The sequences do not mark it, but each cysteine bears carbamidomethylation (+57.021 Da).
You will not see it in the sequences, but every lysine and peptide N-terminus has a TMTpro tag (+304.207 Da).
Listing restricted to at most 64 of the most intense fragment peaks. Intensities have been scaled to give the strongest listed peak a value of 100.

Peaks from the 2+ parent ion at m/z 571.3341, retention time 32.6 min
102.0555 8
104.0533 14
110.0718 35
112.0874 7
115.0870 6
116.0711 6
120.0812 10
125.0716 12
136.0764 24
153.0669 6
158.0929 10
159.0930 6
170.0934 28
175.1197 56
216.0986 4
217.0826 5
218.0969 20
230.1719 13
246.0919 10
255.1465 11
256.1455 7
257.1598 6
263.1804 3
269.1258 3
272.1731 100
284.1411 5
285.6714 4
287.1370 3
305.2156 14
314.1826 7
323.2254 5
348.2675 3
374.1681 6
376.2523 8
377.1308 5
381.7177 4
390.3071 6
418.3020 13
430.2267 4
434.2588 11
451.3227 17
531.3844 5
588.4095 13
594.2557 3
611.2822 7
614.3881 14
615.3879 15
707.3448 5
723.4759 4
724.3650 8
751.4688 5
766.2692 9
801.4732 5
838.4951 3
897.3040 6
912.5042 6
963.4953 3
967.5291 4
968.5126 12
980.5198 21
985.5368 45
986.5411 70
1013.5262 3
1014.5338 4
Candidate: LIGYSER (99%)
Molecular formula: C45[13C]7H85N11[15N]2O15; Monoisotopic mass: 1140.6464 Da; Intensity explained: 26%; Bonds covered: 6 of 6; Measured neutral mass: 1140.654 Da; Residues whose order the peaks leave open: none
Identified fragments: 102.0555 -> E immonium, 112.0874 -> R-NH3 immonium, 136.0764 -> Y immonium, 158.0929 -> y1-NH3, 175.1197 -> y1, 287.1370 -> y2-NH3, 305.2156 -> cleaved tag, 374.1681 -> y3-NH3, 390.3071 -> a1, 418.3020 -> b1, 531.3844 -> b2, 588.4095 -> b3, 594.2557 -> y5-NH3, 611.2822 -> y5, 707.3448 -> y6-NH3, 723.4759 -> a4, 724.3650 -> y6, 751.4688 -> b4, 838.4951 -> b5, 967.5291 -> b6

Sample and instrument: The sample originates from Mus musculus. Experimental condition: material: medial prefrontal cortex. Proteins were proteolysed with trypsin. Spectrometer: Orbitrap Fusion Lumos.